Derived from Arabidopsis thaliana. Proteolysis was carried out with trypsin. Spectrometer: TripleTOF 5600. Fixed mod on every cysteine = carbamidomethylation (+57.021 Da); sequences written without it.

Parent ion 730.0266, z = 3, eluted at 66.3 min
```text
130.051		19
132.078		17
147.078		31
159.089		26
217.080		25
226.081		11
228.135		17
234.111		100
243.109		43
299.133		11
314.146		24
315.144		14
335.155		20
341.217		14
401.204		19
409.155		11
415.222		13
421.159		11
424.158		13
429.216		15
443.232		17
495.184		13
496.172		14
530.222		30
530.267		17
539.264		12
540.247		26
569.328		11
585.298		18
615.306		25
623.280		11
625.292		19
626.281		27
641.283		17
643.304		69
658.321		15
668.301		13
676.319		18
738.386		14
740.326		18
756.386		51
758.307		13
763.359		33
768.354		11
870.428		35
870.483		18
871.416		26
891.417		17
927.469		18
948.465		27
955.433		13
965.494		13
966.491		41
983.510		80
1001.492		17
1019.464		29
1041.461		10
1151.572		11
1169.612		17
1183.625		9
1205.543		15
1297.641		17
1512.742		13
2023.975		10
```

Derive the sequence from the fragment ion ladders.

Precursor at m/z 730.0266 and 3+, hence neutral mass 2187.058 Da.

The y ladder begins at 19.018 (water plus a proton) and is read from the C-terminus:
y1 147.078: +128.060 = Q
y2 234.111: +87.033 = S
y3 335.155: +101.044 = T
y? 676.319: +341.164 = unidentified residues
y? 763.359: +87.040 = S
y? 891.417: +128.058 = Q
y? 1019.464: +128.047 = Q
y? 1205.543: +186.079 = W
Delta (MH+ - last y): 982.52 = unidentified residues

b ions, from the N-terminus, starting at a proton (1.007):
b2 243.109: +242.102 = a gap that may be N + Q (this step gives no order)
b3 314.146: +71.037 = A
b5 530.222: +216.076 = a gap that may be D + T, or E + S (this step gives no order)
b6 643.304: +113.082 = L/I
b7 756.386: +113.082 = L/I
b8 870.428: +114.042 = N
b9 983.510: +113.082 = L/I
b11 1297.641: +314.131 = a gap that may be Q + W (this step gives no order)
b13 1512.742: +215.101 = a gap that may be N + T, or Q + S (this step gives no order)

So far the sequence reads [gap 242.102]A[gap 216.076]LLNLWQQS[gap 341.164]TSQ, with masses in place of the unread parts. I and L are not distinguished.

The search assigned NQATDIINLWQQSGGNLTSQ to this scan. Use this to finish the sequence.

- NQ: calculated 242.102, observed 242.102
- TD: calculated 216.075, observed 216.076
- GGNL: calculated 341.170, observed 341.164
Calculated mass 2187.056 Da; observed 2187.058 Da.

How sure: 99%
Interpreted peaks:
- y_1-NH3+, 130.051
- y_1+, 147.078
- W immonium, 159.089
- y_2-NH3+, 217.080
- b_2-NH3+, 226.081
- internal IN, 228.135
- y_2+, 234.111
- b_2+, 243.109
- b_3+, 314.146
- internal WQ, 315.144
- y_3+, 335.155
- internal IIN, 341.217
- internal ATDI, 401.204
- b_5+, 530.222
- a_6+, 615.306
- b_6-H2O+, 625.292
- b_6-NH3+, 626.281
- b_6+, 643.304
- y_7-H2O+, 658.321
- y_7+, 676.319
- b_7-H2O+, 738.386
- b_7+, 756.386
- y_8+, 763.359
- b_8+, 870.428
- y_9+, 891.417
- b_9-H2O+, 965.494
- b_9-NH3+, 966.491
- b_9+, 983.510
- y_10+, 1019.464
- b_10-H2O+, 1151.572
- b_10+, 1169.612
- y_11+, 1205.543
- b_11+, 1297.641
- b_13+, 1512.742
- b_19-H2O+, 2023.975